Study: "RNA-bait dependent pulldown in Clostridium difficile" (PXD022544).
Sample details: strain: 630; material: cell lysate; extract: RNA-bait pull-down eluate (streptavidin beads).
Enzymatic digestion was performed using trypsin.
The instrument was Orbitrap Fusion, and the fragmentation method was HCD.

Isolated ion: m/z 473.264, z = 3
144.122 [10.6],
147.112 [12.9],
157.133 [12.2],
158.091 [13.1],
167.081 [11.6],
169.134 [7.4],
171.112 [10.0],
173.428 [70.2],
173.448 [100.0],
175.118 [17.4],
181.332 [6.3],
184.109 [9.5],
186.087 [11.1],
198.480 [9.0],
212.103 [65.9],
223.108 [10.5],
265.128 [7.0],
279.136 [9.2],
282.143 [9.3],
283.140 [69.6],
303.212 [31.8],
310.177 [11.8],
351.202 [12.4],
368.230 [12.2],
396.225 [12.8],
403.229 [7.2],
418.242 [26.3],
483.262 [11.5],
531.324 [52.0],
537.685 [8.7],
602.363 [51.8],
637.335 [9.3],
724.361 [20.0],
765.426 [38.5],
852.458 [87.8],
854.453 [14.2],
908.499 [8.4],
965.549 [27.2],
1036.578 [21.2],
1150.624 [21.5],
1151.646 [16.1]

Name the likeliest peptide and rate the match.
1. GLPNALSYAIDRK - 99%

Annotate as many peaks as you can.
ion	m/z
y1	147.112
y2	303.212
y3	418.242
y4	531.324
y5	602.363
y6	765.426
y7	852.458
y8	965.549
y9	1036.578
y10	1150.624
b2	171.112
internal PNA	283.140
internal LPNA	396.225

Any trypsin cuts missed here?
The peptide has 1, after R12.